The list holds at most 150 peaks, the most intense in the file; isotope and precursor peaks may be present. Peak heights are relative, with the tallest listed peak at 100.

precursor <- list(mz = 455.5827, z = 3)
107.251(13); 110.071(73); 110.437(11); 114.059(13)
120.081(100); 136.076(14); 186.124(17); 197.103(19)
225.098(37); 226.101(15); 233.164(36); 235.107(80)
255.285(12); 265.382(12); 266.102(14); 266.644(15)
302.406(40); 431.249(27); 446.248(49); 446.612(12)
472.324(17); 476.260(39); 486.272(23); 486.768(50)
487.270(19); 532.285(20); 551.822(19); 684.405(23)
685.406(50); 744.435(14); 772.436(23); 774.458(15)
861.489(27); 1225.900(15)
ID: DFLQSLK[Carbamidomethyl]GFPR 0.40
Peak labels: 120.081 immonium F, 235.107 a2, 431.249 y7++, 476.260 y4, 486.272 y8-H2O++, 486.768 y8-NH3++, 487.270 y8-NH3++ M+1, 551.822 y9++, 774.458 y6, 861.489 y7

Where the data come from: The specimen is from Homo sapiens. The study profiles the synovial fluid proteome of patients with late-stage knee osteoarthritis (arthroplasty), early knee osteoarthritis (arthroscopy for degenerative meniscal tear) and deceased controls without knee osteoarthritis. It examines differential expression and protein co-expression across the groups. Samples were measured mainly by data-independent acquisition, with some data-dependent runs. The proteins were cleaved with trypsin. For these measurements the instrument was Q Exactive HF-X and fragmentation was done by HCD.